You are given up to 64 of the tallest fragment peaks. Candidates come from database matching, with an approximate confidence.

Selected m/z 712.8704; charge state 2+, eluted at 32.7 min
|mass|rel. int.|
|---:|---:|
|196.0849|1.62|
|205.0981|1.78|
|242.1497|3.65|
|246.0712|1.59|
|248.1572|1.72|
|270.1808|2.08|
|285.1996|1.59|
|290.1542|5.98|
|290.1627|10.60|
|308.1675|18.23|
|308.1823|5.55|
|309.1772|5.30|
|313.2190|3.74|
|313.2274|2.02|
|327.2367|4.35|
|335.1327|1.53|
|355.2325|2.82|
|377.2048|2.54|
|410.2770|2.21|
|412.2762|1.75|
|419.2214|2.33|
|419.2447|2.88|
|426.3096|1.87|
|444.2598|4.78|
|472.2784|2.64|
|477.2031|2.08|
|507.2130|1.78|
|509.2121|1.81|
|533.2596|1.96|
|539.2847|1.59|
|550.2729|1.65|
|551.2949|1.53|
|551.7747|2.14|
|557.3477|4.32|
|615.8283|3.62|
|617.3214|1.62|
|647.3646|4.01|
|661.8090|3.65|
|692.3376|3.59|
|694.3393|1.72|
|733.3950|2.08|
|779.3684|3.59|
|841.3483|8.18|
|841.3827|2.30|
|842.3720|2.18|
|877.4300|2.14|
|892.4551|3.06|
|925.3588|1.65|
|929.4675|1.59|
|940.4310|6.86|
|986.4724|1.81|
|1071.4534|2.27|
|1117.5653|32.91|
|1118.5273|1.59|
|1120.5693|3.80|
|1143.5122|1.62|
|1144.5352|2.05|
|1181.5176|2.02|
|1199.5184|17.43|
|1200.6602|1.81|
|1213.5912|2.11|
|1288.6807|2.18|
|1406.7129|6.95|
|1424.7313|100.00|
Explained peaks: 290.1627 [b3-H2O], 308.1675 [b3], 419.2447 [y3], 615.8283 [y11++], 692.3376 [y6], 733.3950 [b7], 779.3684 [y7], 892.4551 [y8], 1117.5653 [y10], 1424.7313 [p]
Peptide call: HGIPQLSTGDMLR (99%)
Modifications: none
Calculated mass: 1423.7242 Da
Precursor mass error: +1.4 ppm
Intensity explained: 52%
Precursor neutral mass: 1423.726 Da

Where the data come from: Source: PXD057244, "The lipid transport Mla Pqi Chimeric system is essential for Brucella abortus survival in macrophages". The biological material was derived from Brucella abortus. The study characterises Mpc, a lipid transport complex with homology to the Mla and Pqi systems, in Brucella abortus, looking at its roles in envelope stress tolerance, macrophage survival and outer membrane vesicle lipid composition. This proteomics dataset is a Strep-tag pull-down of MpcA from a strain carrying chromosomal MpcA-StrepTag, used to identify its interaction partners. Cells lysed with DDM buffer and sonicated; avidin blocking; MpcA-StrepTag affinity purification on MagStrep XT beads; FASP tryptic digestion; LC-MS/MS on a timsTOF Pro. The sample: material: cell lysate; extract: Strep-tag affinity pull-down of MpcA (MagStrep XT beads). The protease used was trypsin. Instrument: timsTOF Pro.